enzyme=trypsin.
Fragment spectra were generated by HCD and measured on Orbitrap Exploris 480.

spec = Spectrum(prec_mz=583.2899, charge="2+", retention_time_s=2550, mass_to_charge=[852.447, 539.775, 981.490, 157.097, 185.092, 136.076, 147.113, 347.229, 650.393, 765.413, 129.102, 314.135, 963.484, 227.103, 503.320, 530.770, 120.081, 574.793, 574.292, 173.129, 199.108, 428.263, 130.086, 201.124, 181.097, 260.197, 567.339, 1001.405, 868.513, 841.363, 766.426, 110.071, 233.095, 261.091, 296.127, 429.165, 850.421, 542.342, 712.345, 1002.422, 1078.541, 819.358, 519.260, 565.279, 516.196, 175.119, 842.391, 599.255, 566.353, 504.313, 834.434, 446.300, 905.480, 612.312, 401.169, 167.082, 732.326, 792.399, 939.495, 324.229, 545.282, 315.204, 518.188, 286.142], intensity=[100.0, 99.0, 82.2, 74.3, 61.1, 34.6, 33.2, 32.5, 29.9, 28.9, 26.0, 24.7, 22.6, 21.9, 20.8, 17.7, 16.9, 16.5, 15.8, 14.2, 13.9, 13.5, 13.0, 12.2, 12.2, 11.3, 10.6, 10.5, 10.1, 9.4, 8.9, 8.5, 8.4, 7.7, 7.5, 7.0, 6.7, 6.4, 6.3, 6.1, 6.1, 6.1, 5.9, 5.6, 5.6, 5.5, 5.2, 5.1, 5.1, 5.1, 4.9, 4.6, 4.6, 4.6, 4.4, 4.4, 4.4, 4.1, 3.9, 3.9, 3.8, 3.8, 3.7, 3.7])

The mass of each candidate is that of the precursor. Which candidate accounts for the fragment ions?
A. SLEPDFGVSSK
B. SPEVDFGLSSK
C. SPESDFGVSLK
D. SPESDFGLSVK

Answer: C, SPESDFGVSLK.

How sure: 99%
Peak labels: y1 at 147.113, y2 at 260.197, y3 at 347.229, y4 at 446.300, y5 at 503.320, y6 at 650.393, y7 at 765.413, y8 at 852.447, y9 at 981.490, y10 at 1078.541, y10^2+ at 539.775, b2 at 185.092, b3 at 314.135, b4 at 401.169, b5 at 516.196, b8 at 819.358, y1-H2O at 129.102, y1-NH3 at 130.086, y8-H2O at 834.434, y9-H2O at 963.484, y10-H2O^2+ at 530.770, b2-H2O at 167.082, b3-H2O at 296.127, a2 at 157.097, a3 at 286.142, parent-H2O^2+ at 574.292, SL-CO internal at 173.129, PE-CO internal at 199.108, SL internal at 201.124, PE internal at 227.103, PESD internal at 429.165, Imm-F at 120.081, parent-H2O^2+ iso1 at 574.793